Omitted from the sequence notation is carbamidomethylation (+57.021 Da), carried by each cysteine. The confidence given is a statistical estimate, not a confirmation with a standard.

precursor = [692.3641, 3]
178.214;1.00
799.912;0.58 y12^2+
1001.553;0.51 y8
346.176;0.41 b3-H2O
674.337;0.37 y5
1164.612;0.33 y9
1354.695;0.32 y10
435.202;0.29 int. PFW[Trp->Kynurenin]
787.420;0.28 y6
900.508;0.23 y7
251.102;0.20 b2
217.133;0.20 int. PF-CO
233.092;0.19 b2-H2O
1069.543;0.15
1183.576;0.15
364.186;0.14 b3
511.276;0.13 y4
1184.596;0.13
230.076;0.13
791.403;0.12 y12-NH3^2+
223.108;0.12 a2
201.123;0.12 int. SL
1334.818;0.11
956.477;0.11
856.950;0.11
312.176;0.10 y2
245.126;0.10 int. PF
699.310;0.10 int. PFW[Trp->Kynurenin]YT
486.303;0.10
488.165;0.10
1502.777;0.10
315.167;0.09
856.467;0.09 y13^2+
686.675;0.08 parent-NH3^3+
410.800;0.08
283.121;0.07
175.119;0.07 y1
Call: YSLLPFW[Trp->Kynurenin]YTLLYQAHR
How sure: 90%
Alternative assignments: n/a
Theoretical neutral mass: 2074.0676 Da; Mass error: +1.4 ppm; Matched intensity: 68%; Bonds covered: 12 of 15; Protein: Neutral alpha-glucosidase AB (GANAB, Q14697); Location: 705-720; Taxon: Homo sapiens

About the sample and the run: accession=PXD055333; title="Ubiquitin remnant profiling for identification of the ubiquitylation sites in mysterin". Species: Homo sapiens. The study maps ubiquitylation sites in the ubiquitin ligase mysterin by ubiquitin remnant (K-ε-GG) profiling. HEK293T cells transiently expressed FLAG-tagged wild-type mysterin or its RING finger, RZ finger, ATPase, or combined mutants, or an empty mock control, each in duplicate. The sample: strain: HEK293T; material: cells; genotype: mysterin RZ finger mutant (H4509A) overexpression; extract: K-ε-GG ubiquitin remnant peptide enrichment. Proteins were digested with trypsin. Note that the data were acquired on Orbitrap Fusion Lumos with HCD fragmentation.